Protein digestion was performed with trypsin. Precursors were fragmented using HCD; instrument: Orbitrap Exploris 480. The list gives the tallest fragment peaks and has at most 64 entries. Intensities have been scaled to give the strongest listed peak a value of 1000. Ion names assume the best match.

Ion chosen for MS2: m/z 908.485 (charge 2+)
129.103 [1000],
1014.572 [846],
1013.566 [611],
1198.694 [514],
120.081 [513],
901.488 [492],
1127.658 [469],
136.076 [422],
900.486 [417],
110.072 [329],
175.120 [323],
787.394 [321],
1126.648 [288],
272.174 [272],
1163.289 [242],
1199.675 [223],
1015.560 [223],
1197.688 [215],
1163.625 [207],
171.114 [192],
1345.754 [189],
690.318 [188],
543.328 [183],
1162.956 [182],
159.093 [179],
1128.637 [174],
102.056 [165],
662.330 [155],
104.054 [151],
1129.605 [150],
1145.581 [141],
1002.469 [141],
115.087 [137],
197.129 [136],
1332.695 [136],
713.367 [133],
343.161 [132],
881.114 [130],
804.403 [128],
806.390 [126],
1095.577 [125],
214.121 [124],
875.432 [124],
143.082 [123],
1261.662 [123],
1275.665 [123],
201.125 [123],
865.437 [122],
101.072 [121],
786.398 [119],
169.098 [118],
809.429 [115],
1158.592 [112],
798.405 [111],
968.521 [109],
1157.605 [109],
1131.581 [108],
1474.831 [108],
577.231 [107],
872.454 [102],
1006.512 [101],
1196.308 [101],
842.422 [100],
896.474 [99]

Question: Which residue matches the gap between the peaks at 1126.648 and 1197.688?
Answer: With a residue mass of 71.037, alanine (A) matches the gap of 71.040.

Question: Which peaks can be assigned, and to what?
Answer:
175.12  y1+ +R
272.17  y2+ +P
543.33  y5+ +VAT
787.39  y7+ +ED
900.49  y8+ +L
1013.57  y9+ +L
1126.65  y10+ +I
1197.69  y11+ +A
171.11  b2+ +LG
343.16  b4+ +GD
690.32  b7+ +EFA
1158.59  b11+
786.40  y14-NH3++
102.06  E immonium
120.08  F immonium

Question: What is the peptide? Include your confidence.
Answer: LGGDEFAILLEDVATPR - confident, 99%

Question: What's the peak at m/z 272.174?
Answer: The peak at m/z 272.174 belongs to y2+, i.e. the last 2 residues (PR), charge 1+.

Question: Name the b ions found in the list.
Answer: b2, b4, b7 and b11.